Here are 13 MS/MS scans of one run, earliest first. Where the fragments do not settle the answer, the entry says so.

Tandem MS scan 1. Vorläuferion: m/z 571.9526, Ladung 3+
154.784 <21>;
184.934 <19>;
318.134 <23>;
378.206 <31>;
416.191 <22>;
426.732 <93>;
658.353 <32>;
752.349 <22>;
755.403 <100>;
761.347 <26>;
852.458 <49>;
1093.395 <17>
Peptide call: KSNDTSQTPPGETVPR
Assignment confidence: 90%
Mods: none
Elemental formula: C70H116N22O28
Explained intensity: 73%
Protein: Calpastatin (Cast, P51125)
Assigned peaks: y7 (755.40); y8²⁺ (426.73); y8 (852.46); y6 (658.35); y7²⁺ (378.21); b7 (761.35)

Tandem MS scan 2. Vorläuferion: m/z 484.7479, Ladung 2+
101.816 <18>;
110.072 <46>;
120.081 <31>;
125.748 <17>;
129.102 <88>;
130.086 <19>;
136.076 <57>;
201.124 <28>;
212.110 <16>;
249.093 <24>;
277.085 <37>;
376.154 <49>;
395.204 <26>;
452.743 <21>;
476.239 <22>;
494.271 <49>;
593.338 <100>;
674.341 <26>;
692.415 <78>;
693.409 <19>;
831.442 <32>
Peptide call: M[+15.9949]EVVVYGR
Assignment confidence: 99%
Mods: oxidation on M1
Elemental formula: C42H69N11O13S
Explained intensity: 55%
Protein: Interferon-activable protein 204 (Ifi204, P0DOV2)
Assigned peaks: y5 (593.34); y6 (692.42); immonium Y (136.08); y4 (494.27); b3 (376.15); b2 (277.09); y3 (395.20); a2 (249.09); prec-NH3²⁺ (476.24)

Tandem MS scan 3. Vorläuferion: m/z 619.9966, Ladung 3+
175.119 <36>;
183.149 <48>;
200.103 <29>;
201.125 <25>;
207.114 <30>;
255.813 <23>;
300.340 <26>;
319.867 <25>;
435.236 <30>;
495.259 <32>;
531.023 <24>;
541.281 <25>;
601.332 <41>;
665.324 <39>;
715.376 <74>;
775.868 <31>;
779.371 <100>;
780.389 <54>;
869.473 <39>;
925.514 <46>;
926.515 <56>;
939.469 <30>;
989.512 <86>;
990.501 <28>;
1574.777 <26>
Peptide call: VKTPSQVEPLNTEIM[+15.9949]R
Assignment confidence: 90%
Mods: oxidation on M15
Elemental formula: C79H136N22O27S
Explained intensity: 52%
Assigned peaks: y6 (779.37); y8 (989.51); y6-CH4SO (715.38); y8-CH4SO (925.51); y5-CH4SO (601.33); y5 (665.32); b8 (869.47); y1 (175.12); y8²⁺ (495.26); y3 (435.24)

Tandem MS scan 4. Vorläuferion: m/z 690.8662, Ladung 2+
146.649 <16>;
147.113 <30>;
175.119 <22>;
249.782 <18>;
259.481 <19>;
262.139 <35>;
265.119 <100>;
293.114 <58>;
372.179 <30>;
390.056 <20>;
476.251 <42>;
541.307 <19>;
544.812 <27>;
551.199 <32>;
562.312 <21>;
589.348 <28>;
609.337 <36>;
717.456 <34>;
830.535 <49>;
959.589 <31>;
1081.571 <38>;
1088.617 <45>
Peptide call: YEEEIKILTDK
Assignment confidence: 99%
Mods: none
Elemental formula: C62H101N13O22
Explained intensity: 71%
Assigned peaks: a2 (265.12); b2 (293.11); y7 (830.54); y9 (1088.62); y10²⁺ (609.34); y2 (262.14); y6 (717.46); b4 (551.20); y8 (959.59); y1 (147.11); EEI internal (372.18); y5 (589.35); y9²⁺ (544.81)

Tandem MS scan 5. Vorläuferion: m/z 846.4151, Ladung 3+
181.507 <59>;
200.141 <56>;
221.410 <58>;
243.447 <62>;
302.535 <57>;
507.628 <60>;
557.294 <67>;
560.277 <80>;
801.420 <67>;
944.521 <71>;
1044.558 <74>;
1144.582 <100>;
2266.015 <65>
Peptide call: AKELDPTNM[+15.9949]TYITNQAAVHFEK
Assignment confidence: 60%
Assigned peaks: y10 (1144.58); y4 (560.28); b5 (557.29); y7 (801.42); b2 (200.14)

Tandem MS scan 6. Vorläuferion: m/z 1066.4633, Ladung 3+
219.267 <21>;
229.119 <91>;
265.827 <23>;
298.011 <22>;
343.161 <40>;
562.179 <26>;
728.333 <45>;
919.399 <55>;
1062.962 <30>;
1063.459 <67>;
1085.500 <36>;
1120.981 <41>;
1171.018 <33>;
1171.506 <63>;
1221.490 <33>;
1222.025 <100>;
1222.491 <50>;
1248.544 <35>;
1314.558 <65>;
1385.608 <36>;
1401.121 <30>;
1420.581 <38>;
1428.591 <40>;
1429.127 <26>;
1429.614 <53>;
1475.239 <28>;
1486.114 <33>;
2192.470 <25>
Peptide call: VEIGGDGQTTDGTEPSHMHYELDENYFR
Assignment confidence: 90%
Mods: none
Elemental formula: C136H197N37O51S
Explained intensity: 47%
Protein: Galactocerebrosidase (Galc, P54818)
Assigned peaks: b2 (229.12); y17²⁺+i (1063.46); y14²⁺ (919.40); b26-H2O²⁺ (1429.61); y5 (728.33); IGGD internal (343.16); y25²⁺ (1428.59); y10 (1385.61); y8 (1085.50); y9 (1248.54); y19²⁺ (1171.02); y17²⁺ (1062.96)

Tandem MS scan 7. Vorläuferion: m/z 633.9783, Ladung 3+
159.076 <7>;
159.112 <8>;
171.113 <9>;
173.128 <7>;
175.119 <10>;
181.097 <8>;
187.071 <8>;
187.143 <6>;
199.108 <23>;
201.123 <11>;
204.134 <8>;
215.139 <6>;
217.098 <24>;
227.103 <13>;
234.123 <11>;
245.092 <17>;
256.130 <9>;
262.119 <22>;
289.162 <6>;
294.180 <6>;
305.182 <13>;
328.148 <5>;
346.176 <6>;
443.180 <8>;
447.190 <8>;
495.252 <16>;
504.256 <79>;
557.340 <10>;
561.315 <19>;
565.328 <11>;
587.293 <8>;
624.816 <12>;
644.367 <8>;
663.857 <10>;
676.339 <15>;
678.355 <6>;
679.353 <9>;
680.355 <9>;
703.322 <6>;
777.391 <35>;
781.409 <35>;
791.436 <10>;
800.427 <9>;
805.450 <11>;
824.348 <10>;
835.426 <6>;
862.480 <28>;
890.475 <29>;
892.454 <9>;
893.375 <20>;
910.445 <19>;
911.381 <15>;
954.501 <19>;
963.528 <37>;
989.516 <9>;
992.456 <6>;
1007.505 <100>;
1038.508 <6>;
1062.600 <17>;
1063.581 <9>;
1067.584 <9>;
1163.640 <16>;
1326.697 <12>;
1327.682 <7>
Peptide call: SVEHADGQSVLTDSLWR
Assignment confidence: 90%
Mods: none
Elemental formula: C81H126N24O29
Explained intensity: 18%
Assigned peaks: y6 (777.39); y7 (890.48); b9-H2O (893.38); y4 (561.32); y5 (676.34); b9 (911.38); b8 (824.35); y1 (175.12); a2 (159.11); b9-H2O²⁺ (447.19); b10-H2O (992.46)

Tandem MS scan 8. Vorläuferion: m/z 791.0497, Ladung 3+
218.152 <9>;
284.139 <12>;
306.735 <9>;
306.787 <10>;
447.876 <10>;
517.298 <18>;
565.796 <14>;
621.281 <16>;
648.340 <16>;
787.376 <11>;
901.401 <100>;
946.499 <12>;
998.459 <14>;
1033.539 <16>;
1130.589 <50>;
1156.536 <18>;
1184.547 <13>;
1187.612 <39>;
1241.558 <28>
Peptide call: VREATNDDPWGPSGQLMGEIAK
Assignment confidence: 90%
Mods: none
Elemental formula: C101H159N29O35S
Explained intensity: 91%
Protein: Clathrin interactor 1 (Clint1, Q99KN9)
Assigned peaks: b8 (901.40); y11 (1130.59); y12 (1187.61); b11 (1241.56); y5 (517.30); a10 (1156.54); y6 (648.34); y10 (1033.54); b11²⁺ (621.28); b9 (998.46); y11²⁺ (565.80); b10 (1184.55); y9 (946.50); PW internal (284.14); y2 (218.15)

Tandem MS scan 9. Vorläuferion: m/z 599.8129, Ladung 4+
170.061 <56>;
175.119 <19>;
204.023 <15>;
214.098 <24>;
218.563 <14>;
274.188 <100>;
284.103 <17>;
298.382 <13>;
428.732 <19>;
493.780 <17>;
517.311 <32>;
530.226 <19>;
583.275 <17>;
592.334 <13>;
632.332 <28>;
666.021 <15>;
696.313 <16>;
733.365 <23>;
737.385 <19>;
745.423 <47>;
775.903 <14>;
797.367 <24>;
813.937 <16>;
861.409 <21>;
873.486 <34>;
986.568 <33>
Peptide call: WNTYFKDNEVLLQIDKDVR
Assignment confidence: 90%
Mods: none
Elemental formula: C109H166N28O33
Explained intensity: 55%
Protein: TBC1 domain family member 13 (Tbc1d13, Q8R3D1)
Assigned peaks: y2 (274.19); y6 (745.42); y7 (873.49); y8 (986.57); y4 (517.31); y5 (632.33); y18³⁺ (737.39); y1 (175.12); y7-NH3²⁺ (428.73); y8²⁺ (493.78); b2-NH3 (284.10)

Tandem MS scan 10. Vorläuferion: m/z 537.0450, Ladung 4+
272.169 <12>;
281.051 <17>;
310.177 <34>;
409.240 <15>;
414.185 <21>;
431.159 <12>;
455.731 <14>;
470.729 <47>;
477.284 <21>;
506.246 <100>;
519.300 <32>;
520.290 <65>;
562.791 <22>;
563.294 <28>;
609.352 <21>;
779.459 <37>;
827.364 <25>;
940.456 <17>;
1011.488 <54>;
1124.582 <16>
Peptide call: THRTDSEIALLEGLTVVYK
Assignment confidence: 90%
Mods: none
Elemental formula: C95H157N25O31
Explained intensity: 72%
Protein: Coatomer subunit zeta-1 (Copz1, P61924)
Assigned peaks: b9²⁺ (506.25); b9 (1011.49); b8²⁺ (470.73); y7 (779.46); y2 (310.18); b10²⁺+i (563.29); b7 (827.36); b10²⁺ (562.79); b7²⁺ (414.19); y5 (609.35); b8 (940.46); b10 (1124.58); y3 (409.24)

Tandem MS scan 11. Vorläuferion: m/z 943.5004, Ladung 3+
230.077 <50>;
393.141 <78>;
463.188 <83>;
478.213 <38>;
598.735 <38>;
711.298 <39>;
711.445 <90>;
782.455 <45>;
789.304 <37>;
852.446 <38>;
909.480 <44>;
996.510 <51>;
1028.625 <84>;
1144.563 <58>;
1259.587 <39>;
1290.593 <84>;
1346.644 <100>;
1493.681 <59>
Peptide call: DSLM[+15.9949]VLSDKNGNPLNSVFVAPAVTPVK
Assignment confidence: 60%
Assigned peaks: y7 (711.45); b12 (1290.59); y10 (1028.63); b4 (463.19)

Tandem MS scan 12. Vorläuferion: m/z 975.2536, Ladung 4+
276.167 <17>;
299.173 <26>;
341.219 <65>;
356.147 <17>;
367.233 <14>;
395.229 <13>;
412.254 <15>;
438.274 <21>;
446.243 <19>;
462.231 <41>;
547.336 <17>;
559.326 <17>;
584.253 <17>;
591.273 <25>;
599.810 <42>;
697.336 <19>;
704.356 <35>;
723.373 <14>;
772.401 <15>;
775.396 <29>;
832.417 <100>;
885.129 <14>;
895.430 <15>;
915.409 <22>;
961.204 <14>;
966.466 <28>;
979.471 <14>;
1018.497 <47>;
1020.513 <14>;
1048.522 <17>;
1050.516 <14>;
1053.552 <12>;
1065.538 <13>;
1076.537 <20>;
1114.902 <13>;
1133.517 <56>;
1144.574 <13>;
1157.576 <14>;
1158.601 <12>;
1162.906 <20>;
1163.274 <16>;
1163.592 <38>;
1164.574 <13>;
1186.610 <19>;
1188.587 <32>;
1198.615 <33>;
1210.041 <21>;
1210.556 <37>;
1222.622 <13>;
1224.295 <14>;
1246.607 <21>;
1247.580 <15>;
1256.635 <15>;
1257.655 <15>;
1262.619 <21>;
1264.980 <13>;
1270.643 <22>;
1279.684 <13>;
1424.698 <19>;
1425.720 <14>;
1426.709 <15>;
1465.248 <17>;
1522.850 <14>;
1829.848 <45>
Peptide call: LNLAFIANLFNKYPALHKPENQDIDWGALEGETR
Assignment confidence: 90%
Mods: none
Elemental formula: C178H269N47O52
Explained intensity: 51%
Protein: Plastin-2 (Lcp1, Q61233)
Assigned peaks: y8 (832.42); b3 (341.22); y10 (1133.52); y9 (1018.50); y16 (1829.85); y4 (462.23); y6 (704.36); y21²⁺ (1188.59); y7 (775.40); NLA internal (299.17); y5 (591.27); y16²⁺ (915.41); y11 (1246.61); y30³⁺ (1162.91); NLAF internal (446.24); y31³⁺ (1186.61); PALHK internal (547.34); y2 (276.17); b5 (559.33); b4 (412.25); b13 (1522.85); y32³⁺ (1224.30); y17²⁺ (979.47); b4-NH3 (395.23); b28³⁺ (1065.54)

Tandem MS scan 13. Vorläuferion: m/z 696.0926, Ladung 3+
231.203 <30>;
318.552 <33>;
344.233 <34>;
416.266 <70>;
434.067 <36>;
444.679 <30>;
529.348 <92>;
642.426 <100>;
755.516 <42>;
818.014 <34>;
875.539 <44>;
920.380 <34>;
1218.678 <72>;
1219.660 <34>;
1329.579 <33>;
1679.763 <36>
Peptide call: AIEVHVLLLDDLLLLLQR
Assignment confidence: 90%
Mods: none
Elemental formula: C97H168N24O26
Explained intensity: 56%
Protein: Rho guanine nucleotide exchange factor 1 (Arhgef1, Q61210)
Assigned peaks: y5 (642.43); y4 (529.35); b11 (1218.68); y3 (416.27); b8 (875.54); y6 (755.52)

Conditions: Organism(s): Mus musculus. Protease used: trypsin. Acquisition: HCD on Orbitrap Exploris 480.